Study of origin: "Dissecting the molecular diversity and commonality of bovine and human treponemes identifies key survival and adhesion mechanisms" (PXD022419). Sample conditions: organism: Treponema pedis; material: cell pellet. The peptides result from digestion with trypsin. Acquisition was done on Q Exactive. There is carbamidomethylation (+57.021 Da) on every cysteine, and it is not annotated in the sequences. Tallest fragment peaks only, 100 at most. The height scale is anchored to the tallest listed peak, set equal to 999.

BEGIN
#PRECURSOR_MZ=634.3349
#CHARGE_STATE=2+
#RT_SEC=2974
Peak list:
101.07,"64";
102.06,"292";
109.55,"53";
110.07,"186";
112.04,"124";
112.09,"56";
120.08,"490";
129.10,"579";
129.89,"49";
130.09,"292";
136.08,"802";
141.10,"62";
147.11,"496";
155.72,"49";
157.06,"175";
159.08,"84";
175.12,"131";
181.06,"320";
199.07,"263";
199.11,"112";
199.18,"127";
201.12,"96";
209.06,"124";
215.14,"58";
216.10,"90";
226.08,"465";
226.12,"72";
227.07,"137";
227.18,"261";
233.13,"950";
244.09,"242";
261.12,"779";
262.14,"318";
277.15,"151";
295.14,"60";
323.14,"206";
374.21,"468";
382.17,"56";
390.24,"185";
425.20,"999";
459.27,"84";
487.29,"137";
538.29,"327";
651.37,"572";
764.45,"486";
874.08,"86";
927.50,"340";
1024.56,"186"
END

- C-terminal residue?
  Lysine, written K.

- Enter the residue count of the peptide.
  10 residues long.

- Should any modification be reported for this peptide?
  Nope.

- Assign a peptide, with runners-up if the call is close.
  ENPYILIYDK
Probability correct: 0.99

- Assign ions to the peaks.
  y1+ 147.11, y2+ 262.14, y3+ 425.20, y4+ 538.29, y5+ 651.37, y6+ 764.45, y7+ 927.50, y8+ 1024.56, b2+ 244.09, y1-H2O+ 129.10, y1-NH3+ 130.09, b2-H2O+ 226.08, b2-NH3+ 227.07, b3-H2O+ 323.14, a1+ 102.06, a2+ 216.10, IL-CO internal 199.18, IL internal 227.18, PY-CO internal 233.13, PY internal 261.12, YI internal 277.15, PYI internal 374.21, YIL internal 390.24, PYIL internal 487.29, immonium Y 136.08

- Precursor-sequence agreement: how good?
  Referenced to the computed m/z of 634.3321, the error is +4.4 ppm.

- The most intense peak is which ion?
  m/z 425.20 represents y3+, namely the last 3 residues (YDK), charge 1+.

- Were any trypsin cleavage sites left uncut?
  None.

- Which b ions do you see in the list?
  b2.